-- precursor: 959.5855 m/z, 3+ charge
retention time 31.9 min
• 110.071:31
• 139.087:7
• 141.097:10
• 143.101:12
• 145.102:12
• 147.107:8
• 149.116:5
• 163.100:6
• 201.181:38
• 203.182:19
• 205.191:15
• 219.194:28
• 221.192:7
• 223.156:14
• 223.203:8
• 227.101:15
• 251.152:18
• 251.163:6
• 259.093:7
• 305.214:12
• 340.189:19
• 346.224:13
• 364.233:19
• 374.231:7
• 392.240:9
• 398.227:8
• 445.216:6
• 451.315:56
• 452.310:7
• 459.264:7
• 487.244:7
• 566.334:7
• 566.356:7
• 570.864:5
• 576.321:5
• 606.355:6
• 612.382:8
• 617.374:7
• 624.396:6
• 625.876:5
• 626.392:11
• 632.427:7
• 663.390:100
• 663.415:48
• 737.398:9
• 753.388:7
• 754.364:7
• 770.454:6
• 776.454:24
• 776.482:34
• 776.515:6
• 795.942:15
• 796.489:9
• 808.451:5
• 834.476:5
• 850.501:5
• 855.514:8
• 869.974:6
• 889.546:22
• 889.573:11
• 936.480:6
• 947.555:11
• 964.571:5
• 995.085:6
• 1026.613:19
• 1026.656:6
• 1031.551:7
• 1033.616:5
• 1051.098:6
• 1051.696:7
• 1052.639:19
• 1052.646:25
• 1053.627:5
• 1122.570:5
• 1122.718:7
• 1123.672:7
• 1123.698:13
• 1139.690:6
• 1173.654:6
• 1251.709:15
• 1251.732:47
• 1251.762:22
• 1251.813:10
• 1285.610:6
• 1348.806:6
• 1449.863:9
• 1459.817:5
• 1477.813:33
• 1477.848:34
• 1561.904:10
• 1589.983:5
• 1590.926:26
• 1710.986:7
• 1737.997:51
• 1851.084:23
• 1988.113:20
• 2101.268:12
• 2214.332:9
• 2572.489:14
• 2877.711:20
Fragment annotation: H immonium at 110.071; cleaved tag at 305.214; PEL internal at 340.189; IHI internal at 364.233; b1 at 392.240; y1 at 451.315; y2 at 566.356; b6-H2O++ at 617.374; b6++ at 626.392; y3 at 663.390; PELFIH internal at 737.398; y4 at 776.482; y5 at 889.573; y6 at 1026.613; b13++ at 1051.098; b4 at 1052.646; b5 at 1123.698; y7 at 1139.690; b6 at 1251.762; b7 at 1348.806; b8-H2O at 1459.817; b8 at 1477.848; b9 at 1590.926; b10 at 1737.997; b11 at 1851.084; b12 at 1988.113; b13 at 2101.268; b14 at 2214.332
Leading candidate: (+304.21)-SK(+304.21)LDAQPELFIHIIPDK(+304.21)
Estimated confidence: confident
Modifications: an iTRAQ 8-plex tag on the N-terminus, an iTRAQ 8-plex tag on K2 and an iTRAQ 8-plex tag on K17 | Monoisotopic mass: 2875.6939 Da | Precursor error: +14.1 ppm | Matched intensity: 43% | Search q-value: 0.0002 | Neutral mass: 2875.735 Da

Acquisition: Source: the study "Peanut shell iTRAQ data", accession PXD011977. Organism of origin: Arachis hypogaea. The digest was prepared with trypsin. The experiment used TripleTOF 5600 as its mass spectrometer.